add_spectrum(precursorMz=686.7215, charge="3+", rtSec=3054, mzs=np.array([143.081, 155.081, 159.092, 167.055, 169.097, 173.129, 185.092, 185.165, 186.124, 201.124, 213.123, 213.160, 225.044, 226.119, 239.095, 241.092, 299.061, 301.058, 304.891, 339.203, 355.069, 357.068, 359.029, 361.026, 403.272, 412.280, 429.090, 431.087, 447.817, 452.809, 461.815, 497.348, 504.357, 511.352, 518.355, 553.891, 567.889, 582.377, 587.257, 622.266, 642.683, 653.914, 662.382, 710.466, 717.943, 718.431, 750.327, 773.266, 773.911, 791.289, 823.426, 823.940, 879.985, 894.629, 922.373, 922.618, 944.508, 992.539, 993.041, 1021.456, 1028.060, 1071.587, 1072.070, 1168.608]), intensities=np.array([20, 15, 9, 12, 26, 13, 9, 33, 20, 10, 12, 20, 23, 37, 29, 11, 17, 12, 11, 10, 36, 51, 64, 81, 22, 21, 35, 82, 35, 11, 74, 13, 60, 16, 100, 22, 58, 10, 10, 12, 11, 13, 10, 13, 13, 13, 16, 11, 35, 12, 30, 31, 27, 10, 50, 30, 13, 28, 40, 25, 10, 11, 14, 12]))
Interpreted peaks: [(185.092, "b2 +(+42.01)-AA"), (582.377, "b5 +IRK"), (710.466, "b6 +K"), (412.280, "b7++ +L"), (922.618, "b8 +V"), (461.815, "b8++"), (518.355, "b9++ +I"), (567.889, "b10++ +V"), (653.914, "b12++ +GD"), (717.943, "b14++ +GA"), (403.272, "b7-H2O++"), (452.809, "b8-H2O++"), (894.629, "a8")]
Top hit: (+42.01)-AAIRKKLVIVGDGACGKTCL
Est. probability: 0.90
Lower-ranked matches: none
Modified residues: acetylation on the N-terminus | Formula: C89H160N26O25S2 | Theoretical neutral mass: 2057.1489 Da | Share of listed intensity explained: 23% | Bond coverage: 9 of 19 | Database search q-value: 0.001 | Protein match: Ras-like GTP-binding protein Rho1 (HERILL_LOCUS1086, A0A7R8UBQ6) | Position in protein: 2-21 | Organism: Hermetia illucens | Precursor neutral mass: 2057.143 Da | Residues whose order the peaks leave open: A1-A2, I3-K5, G11-D12, G13-A14, C15-L20

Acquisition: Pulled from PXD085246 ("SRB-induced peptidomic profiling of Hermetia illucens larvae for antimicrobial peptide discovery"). The biological source of the sample is Hermetia illucens. Whole larvae collected 24 h after injection were ground in liquid nitrogen and lysed in 8 M urea with protease inhibitor, sonicated and centrifuged; peptides were collected by ultrafiltration and analysed by EASY-nLC 1200 nanoLC-MS/MS on a Q Exactive HF-X. The sample: material: whole larvae; time: fifth-instar larvae, 24 h after challenge; treatment: untreated control; extract: 8 M urea lysate, ultrafiltration filtrate (peptides). The analysis was done without digesting the sample with a protease. The mass spectrometer used was Q Exactive HF-X, with HCD as the fragmentation method.